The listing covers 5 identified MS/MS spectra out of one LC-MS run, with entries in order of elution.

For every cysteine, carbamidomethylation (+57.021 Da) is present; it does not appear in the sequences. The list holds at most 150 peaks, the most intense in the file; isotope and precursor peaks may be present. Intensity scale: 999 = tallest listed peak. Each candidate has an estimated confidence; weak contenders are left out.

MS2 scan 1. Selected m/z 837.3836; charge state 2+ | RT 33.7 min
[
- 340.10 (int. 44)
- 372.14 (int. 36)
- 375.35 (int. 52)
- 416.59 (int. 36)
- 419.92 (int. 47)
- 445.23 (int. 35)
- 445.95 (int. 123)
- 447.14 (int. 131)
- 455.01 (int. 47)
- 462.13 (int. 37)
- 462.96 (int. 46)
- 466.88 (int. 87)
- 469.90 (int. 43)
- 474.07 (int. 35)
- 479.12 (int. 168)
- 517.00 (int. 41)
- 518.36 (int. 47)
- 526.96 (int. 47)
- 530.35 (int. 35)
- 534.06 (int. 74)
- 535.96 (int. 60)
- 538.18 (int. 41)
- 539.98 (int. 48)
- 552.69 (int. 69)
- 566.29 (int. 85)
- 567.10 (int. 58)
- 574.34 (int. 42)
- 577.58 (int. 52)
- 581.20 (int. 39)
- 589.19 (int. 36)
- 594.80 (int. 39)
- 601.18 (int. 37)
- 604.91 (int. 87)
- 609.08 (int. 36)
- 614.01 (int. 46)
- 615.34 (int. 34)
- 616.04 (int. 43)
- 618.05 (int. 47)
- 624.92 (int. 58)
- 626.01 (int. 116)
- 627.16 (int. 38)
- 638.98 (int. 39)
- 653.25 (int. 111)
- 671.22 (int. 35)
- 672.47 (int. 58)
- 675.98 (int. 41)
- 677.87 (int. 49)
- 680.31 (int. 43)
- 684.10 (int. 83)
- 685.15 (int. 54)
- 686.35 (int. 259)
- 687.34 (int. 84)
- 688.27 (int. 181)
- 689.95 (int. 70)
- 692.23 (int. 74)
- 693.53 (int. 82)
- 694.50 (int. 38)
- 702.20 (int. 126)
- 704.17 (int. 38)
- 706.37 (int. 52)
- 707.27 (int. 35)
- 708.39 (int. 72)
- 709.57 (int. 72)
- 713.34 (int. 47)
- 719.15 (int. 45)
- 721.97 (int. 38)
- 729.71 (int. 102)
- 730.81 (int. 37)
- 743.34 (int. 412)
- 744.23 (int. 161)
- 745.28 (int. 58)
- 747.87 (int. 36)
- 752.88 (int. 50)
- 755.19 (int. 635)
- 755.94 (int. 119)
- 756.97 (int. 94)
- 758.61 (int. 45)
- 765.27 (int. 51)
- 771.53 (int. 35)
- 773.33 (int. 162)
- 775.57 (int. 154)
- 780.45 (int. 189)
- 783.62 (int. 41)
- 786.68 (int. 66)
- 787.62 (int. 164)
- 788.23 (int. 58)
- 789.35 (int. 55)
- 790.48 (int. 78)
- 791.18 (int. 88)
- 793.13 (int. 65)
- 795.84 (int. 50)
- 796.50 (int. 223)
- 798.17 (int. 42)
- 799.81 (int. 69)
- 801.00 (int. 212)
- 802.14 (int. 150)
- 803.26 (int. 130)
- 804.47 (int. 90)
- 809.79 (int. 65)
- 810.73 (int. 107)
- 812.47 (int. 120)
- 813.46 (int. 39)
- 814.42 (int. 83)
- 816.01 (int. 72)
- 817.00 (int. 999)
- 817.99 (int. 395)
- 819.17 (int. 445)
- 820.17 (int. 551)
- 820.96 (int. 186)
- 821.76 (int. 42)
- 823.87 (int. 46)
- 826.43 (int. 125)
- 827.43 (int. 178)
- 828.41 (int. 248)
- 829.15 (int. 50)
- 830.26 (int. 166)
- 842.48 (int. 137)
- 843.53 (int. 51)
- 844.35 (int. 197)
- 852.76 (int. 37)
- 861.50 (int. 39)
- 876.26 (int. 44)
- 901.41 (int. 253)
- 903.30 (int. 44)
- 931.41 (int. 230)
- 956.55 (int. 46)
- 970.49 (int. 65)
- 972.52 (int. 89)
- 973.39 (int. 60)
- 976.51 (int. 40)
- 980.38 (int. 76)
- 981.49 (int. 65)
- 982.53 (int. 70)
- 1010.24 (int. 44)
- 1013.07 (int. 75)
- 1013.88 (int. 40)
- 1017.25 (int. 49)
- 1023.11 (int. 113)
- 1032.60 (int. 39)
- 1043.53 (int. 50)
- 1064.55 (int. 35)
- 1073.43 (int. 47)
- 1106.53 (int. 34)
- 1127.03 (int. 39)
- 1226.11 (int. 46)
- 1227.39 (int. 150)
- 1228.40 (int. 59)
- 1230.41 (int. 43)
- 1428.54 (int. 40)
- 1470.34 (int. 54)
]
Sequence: [Acetyl]-AEETGATAASGPAAGGEGK (prob. 99%)
Theoretical neutral mass: 1672.7540 Da | Neutral mass: 1672.753 Da
Assignments:
y5+ 447.14
y6+ +A 518.36
y7+ +A 589.19
y8+ +P 686.35
y9+ +G 743.34
y10+ +S 830.26
y11+ +A 901.41
y12+ +A 972.52
y13+ +T 1073.43
b6+ 601.18
b7+ +T 702.20
b8+ +A 773.33
b9+ +A 844.35
b10+ +S 931.41
b14+ 1227.39
b8-H2O+ 755.19
b9-H2O+ 826.43
a4+ 445.23
parent-H2O++ 828.41
y8+ isotope 687.34
y9+ isotope 744.23
y12+ isotope 973.39
b14+ isotope 1228.40

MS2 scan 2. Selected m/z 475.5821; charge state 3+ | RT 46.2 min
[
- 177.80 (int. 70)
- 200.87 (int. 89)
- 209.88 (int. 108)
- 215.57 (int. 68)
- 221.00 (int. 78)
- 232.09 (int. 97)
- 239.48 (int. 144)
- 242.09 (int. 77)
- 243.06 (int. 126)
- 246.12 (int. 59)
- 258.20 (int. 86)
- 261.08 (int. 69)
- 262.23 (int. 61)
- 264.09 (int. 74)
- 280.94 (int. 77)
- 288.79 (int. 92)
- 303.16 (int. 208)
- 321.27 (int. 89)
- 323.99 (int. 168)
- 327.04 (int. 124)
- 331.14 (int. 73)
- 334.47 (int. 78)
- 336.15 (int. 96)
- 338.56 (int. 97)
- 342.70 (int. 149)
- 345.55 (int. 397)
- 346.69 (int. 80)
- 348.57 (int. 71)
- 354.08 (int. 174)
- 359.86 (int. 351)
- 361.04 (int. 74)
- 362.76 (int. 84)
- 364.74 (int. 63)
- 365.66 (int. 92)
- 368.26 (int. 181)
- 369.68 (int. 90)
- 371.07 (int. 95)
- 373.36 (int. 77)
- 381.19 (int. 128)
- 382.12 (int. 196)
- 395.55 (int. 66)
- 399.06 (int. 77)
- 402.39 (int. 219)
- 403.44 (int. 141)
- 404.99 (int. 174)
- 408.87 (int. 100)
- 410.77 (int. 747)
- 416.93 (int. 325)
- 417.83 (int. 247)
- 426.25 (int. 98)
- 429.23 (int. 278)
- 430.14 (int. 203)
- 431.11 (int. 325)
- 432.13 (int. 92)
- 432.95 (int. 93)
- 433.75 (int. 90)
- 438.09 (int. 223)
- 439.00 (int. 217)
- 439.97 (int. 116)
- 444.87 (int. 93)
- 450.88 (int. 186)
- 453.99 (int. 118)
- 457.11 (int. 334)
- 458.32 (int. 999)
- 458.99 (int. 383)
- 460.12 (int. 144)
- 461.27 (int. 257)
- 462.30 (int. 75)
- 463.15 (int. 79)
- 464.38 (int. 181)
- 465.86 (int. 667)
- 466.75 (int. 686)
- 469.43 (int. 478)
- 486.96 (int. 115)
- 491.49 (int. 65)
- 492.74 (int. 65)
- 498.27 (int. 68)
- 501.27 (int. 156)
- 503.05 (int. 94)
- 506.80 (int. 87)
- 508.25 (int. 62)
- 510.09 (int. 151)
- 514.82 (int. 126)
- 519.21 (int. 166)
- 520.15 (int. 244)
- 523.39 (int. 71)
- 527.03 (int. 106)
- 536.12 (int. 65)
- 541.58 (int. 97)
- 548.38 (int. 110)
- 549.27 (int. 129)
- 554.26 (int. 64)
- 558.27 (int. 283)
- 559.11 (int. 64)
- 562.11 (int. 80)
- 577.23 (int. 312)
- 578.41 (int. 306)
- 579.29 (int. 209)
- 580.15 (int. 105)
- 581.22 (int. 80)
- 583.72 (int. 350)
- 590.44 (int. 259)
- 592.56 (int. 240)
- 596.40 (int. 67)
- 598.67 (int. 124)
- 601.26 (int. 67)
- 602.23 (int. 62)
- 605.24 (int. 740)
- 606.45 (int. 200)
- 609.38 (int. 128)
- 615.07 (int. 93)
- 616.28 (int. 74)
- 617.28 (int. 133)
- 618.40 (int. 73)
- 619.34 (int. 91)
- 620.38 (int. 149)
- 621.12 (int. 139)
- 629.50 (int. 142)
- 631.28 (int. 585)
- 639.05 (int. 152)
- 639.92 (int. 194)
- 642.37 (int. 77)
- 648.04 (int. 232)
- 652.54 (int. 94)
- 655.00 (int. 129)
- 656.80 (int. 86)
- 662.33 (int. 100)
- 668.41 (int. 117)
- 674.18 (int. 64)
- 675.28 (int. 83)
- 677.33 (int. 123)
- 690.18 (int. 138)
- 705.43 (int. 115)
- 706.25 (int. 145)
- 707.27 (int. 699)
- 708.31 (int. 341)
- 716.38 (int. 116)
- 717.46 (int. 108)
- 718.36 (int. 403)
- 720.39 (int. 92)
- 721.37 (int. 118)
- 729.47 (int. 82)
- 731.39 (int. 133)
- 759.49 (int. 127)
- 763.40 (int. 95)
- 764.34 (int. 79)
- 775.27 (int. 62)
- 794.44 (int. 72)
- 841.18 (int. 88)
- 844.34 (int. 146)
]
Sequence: WHAPLIDNPAYK (prob. 99%)
Theoretical neutral mass: 1423.7248 Da | Neutral mass: 1423.724 Da
Assignments:
y3+ +AYK 381.19
y6+ +DNP 707.27
y6++ 354.08
y7++ +I 410.77
b2+ +WH 323.99
b5+ +APL 605.24
b6+ +I 718.36
b6++ 359.86
b10++ 558.27
b11++ +Y 639.92
y6+ isotope 708.31

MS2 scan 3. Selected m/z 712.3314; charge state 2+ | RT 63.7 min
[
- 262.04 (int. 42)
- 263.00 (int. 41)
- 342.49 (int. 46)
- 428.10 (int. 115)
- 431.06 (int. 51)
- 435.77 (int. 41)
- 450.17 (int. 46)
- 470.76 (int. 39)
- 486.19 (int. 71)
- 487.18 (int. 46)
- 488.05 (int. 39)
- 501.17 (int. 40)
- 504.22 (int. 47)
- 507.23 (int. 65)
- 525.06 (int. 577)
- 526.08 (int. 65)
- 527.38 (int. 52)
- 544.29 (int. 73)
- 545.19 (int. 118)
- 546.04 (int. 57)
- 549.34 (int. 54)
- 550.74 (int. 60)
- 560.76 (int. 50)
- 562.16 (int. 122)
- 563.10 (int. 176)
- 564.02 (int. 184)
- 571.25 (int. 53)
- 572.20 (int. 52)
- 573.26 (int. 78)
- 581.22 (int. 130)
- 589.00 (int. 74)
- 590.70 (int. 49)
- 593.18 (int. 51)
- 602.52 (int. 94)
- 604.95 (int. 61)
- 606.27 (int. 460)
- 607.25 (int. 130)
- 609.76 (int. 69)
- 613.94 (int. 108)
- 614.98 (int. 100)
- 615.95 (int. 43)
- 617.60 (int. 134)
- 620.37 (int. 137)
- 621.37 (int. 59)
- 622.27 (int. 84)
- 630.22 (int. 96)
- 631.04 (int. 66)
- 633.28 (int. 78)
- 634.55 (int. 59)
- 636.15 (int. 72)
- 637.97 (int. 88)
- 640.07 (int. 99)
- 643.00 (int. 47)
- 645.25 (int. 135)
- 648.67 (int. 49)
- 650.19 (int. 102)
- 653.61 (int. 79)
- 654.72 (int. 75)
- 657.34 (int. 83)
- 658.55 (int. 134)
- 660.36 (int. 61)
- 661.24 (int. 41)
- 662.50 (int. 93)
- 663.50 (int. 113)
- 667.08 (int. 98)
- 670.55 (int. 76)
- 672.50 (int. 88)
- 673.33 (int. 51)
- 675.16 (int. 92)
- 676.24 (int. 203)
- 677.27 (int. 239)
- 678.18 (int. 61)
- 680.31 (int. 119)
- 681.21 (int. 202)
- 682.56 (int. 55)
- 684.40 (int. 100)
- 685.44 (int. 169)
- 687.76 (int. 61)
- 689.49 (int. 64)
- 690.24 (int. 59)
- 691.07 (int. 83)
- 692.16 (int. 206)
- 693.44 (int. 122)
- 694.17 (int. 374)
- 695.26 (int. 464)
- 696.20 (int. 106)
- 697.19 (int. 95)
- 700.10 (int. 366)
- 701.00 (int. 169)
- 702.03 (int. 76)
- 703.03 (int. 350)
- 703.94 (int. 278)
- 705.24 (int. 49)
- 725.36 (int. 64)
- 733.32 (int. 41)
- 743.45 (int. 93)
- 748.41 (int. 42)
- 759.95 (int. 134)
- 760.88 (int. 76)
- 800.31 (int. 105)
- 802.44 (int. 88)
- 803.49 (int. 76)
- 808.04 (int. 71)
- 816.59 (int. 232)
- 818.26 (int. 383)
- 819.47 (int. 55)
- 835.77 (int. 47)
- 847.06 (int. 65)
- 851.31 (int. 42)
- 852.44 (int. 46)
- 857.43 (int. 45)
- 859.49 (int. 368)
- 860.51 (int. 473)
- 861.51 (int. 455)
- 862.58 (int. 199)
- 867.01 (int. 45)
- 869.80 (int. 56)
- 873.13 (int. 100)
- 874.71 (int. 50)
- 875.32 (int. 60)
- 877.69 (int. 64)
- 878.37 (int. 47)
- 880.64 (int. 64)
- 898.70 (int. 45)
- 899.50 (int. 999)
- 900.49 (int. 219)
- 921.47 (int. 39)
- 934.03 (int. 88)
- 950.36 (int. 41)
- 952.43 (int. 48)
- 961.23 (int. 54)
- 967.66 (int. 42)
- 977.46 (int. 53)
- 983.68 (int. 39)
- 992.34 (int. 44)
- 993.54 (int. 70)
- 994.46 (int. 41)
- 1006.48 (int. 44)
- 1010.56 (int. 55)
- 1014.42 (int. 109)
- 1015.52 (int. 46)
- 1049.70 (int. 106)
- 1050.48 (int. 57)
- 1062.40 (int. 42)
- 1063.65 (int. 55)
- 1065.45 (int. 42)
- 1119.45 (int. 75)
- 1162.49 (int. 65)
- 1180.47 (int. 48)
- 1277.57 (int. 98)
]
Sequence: FDM[Oxidation]DPPVGPFGTK (prob. 99%)
Theoretical neutral mass: 1422.6490 Da | Neutral mass: 1422.648 Da
Assignments:
y5+ 549.34
y6+ +G 606.27
y7+ +V 705.24
y8+ +P 802.44
y9+ +P 899.50
y10+ +D 1014.42
y11++ +M[Oxidation] 581.22
b4+ 525.06
b5+ +P 622.27
b7+ +PV 818.26
b8+ +G 875.32
b10+ +PF 1119.45
b12+ +GT 1277.57
b7-H2O+ 800.31
parent-H2O++ 703.03
b4+ isotope 526.08
y6+ isotope 607.25
y9+ isotope 900.49
y10+ isotope 1015.52

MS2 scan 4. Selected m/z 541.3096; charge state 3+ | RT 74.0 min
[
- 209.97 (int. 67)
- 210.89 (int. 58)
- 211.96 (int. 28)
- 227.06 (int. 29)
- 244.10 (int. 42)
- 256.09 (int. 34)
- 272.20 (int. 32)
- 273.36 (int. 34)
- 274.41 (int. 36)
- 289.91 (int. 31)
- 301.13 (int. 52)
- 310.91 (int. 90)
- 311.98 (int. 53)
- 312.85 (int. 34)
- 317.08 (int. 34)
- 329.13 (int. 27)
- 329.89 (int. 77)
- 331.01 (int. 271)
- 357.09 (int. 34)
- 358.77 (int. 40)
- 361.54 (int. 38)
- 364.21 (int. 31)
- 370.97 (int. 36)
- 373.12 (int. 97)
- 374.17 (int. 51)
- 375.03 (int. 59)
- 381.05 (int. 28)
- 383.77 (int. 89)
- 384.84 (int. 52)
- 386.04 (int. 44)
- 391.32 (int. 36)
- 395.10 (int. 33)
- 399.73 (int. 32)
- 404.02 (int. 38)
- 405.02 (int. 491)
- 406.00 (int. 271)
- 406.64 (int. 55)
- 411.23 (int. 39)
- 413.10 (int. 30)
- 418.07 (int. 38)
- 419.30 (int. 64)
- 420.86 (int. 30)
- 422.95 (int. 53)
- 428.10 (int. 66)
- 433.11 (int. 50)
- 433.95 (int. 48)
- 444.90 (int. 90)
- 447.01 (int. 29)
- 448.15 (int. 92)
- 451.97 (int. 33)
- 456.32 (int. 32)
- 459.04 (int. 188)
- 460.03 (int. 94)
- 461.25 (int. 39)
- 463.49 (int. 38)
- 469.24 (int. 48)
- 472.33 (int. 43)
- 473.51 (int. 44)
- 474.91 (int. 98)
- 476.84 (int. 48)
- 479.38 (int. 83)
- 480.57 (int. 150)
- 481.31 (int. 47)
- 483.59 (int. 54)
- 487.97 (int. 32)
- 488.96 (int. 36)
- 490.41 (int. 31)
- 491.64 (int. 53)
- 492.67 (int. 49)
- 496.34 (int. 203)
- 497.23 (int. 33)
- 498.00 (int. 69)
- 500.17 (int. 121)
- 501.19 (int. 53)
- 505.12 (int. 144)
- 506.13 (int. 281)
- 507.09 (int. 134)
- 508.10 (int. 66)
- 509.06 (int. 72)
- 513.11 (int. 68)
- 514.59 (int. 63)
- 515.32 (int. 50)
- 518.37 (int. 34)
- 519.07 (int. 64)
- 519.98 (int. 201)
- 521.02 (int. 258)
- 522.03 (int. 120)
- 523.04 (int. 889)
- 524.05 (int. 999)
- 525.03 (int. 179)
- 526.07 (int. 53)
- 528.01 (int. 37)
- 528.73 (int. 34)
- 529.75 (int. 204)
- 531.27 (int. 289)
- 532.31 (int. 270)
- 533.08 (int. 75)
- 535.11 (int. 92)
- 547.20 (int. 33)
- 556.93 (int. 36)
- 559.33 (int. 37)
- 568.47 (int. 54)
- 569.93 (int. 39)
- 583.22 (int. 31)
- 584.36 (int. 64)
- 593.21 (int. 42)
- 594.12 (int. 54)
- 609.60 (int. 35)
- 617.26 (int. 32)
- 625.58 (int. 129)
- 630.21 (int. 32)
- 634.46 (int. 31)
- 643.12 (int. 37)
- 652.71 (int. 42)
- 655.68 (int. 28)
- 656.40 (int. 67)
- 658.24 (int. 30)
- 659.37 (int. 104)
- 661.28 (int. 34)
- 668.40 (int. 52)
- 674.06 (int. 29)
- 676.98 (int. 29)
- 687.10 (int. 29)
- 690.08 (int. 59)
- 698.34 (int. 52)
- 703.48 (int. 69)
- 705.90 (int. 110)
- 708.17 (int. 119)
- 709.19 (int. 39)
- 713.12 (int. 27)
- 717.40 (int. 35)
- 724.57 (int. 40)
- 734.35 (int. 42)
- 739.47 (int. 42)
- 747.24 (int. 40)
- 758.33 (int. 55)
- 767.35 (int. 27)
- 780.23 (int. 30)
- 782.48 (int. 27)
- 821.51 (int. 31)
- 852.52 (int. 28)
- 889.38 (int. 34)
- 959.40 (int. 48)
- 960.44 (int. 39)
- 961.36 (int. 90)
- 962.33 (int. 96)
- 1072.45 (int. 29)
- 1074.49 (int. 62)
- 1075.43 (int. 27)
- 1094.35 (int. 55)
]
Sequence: EPITAALAQAGLLEPK (prob. 90%)
Theoretical neutral mass: 1620.9087 Da | Neutral mass: 1620.907 Da
Assignments:
y3+ +EPK 373.12
y6+ +GLL 656.40
b8+ 767.35
b9++ +Q 448.15
b13++ 625.58
b10-H2O++ 474.91

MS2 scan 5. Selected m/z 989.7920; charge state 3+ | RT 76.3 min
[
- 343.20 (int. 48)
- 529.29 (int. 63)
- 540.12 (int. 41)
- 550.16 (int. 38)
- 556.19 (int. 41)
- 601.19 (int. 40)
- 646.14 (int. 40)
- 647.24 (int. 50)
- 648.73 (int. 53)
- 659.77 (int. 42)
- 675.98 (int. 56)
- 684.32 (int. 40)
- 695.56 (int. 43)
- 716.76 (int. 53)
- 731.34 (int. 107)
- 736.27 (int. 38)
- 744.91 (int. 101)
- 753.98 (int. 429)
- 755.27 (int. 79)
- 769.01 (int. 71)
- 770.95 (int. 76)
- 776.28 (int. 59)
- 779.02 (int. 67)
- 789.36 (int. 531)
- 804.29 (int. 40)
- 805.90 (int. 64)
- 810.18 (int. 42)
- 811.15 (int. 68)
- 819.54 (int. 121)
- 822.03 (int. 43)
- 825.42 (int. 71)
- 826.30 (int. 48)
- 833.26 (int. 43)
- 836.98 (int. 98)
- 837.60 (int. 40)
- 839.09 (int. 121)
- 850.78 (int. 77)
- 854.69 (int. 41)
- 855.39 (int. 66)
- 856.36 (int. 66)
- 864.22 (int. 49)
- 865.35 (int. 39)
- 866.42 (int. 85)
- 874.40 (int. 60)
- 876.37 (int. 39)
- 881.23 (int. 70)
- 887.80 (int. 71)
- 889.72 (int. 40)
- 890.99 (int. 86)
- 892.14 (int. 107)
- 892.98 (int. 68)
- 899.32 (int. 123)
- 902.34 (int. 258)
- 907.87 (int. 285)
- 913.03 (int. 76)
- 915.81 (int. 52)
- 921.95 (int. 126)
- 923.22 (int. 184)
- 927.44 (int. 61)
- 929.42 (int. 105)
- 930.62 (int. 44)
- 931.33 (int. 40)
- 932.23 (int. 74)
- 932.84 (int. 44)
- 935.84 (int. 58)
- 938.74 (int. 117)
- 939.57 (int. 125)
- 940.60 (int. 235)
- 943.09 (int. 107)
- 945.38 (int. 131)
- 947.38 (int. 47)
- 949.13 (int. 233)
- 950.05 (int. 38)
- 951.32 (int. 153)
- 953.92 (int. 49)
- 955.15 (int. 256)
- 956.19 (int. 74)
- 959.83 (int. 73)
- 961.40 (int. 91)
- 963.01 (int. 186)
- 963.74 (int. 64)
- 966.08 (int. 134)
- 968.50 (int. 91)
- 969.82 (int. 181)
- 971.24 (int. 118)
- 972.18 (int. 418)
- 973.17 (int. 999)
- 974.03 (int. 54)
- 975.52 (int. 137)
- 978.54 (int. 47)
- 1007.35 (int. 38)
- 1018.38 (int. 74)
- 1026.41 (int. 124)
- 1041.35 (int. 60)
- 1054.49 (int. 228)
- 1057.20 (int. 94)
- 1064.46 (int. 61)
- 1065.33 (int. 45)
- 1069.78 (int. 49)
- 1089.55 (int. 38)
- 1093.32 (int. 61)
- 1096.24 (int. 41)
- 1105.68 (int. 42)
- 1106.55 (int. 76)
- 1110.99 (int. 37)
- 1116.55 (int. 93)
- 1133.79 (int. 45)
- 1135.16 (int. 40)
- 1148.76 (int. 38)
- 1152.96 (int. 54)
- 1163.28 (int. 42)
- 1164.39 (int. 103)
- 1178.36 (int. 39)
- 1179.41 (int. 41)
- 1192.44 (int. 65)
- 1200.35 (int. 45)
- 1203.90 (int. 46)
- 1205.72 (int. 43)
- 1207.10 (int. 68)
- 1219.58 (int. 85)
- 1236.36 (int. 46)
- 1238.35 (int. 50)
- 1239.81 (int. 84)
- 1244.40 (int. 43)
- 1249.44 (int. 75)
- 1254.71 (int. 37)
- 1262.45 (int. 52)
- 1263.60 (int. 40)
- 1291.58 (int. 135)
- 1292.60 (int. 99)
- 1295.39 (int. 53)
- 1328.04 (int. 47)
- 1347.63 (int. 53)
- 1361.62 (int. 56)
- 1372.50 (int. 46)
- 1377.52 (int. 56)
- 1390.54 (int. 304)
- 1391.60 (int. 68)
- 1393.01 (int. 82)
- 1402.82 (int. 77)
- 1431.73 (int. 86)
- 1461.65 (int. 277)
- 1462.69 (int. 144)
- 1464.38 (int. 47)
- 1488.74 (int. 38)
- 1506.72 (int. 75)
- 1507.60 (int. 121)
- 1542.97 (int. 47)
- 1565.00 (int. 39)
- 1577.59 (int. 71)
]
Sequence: VIETDPAEYCIVAPDTEIFCDGEPVK (prob. 90%)
Theoretical neutral mass: 2966.3565 Da | Neutral mass: 2966.354 Da
Assignments:
y3+ +PVK 343.20
y5+ +GE 529.29
y7+ +CD 804.29
y8+ +F 951.32
y9+ +I 1064.46
y13+ 1506.72
y13++ 753.98
y14+ +A 1577.59
y14++ 789.36
y15++ +V 839.09
y17++ +CI 975.52
y18++ +Y 1057.20
b8+ 855.39
b9+ +Y 1018.38
b10+ +C 1178.36
b11+ +I 1291.58
b12+ +V 1390.54
b13+ +A 1461.65
b13++ 731.34
y13-H2O++ 744.91
y9+ isotope 1065.33
b11+ isotope 1292.60
b13+ isotope 1462.69

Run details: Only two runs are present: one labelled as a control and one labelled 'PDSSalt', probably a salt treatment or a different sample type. Proteolysis was carried out with trypsin. How were the ions fragmented? By CID. Fragment tolerance: 0.5 m/z.